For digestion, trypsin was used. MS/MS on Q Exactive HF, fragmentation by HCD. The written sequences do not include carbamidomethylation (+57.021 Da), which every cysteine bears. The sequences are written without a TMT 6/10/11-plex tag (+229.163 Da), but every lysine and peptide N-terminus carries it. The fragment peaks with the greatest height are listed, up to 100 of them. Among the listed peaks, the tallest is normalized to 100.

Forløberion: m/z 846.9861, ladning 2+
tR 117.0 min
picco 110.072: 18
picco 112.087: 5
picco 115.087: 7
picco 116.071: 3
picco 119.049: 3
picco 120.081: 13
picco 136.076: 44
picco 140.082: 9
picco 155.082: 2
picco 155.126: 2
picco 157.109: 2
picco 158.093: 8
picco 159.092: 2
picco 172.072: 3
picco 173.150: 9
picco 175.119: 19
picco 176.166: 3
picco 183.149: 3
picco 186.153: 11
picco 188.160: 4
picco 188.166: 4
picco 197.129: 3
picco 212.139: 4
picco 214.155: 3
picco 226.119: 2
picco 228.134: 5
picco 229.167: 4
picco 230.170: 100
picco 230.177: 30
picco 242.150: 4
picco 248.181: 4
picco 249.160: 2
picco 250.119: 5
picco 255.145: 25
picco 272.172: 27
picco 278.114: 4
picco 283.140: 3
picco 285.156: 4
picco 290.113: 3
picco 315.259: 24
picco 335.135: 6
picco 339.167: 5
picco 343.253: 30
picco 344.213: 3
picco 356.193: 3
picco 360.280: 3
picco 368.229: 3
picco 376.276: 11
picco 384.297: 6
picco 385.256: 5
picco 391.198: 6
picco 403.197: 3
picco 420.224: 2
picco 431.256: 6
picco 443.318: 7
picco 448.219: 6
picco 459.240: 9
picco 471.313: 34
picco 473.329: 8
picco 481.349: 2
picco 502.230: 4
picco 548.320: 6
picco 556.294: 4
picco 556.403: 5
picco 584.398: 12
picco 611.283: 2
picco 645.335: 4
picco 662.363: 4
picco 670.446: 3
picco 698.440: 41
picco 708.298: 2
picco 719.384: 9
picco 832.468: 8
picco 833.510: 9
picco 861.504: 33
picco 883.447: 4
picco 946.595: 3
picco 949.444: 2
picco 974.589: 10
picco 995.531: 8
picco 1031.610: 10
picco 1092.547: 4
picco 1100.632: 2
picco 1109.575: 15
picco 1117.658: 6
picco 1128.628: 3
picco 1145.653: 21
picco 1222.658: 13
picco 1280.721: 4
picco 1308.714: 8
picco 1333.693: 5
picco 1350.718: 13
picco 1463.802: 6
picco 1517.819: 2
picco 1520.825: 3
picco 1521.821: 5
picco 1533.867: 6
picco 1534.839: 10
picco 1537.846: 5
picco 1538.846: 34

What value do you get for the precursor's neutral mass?
1691.958 Da, calculated as (m/z − 1.00728) × 2.

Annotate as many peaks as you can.
y1 175.119, y2 272.172, y3 385.256, y4 548.320, y5 662.363, y6 719.384, y7 832.468, y8 995.531, y9 1109.575, y10 1222.658, y11 1350.718, b1 343.253, b2 471.313, b3 584.398, b4 698.440, b5 861.504, b6 974.589, b7 1031.610, b8 1145.653, b9 1308.714, y1-H2O 157.109, y1-NH3 158.093, y2-NH3 255.145, y3-NH3 368.229, y5-NH3 645.335, y9-NH3 1092.547, y11-NH3 1333.693, b8-NH3 1128.628, a1 315.259, a2 443.318, a3 556.403, a4 670.446, a5 833.510, a6 946.595, a8 1117.658, a9 1280.721, int GN 172.072, int QL-CO 214.155, int LN 228.134, int QL 242.150, int NY-CO 250.119, int NY 278.114, int LGN 285.156, int GNY 335.135, int QLN 356.193, int LNY 391.198, int NYLG 448.219, Imm-R-NH3 112.087, Imm-Y 136.076, intact tag 230.170

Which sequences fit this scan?
LQLNYLGNYIPR - confident, 99%

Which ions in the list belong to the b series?
b1, b2, b3, b4, b5, b6, b7, b8 and b9.

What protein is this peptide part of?
Procollagen-lysine,2-oxoglutarate 5-dioxygenase 1 (PLOD1, Q02809), residues 248 to 259.

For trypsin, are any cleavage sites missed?
It has none.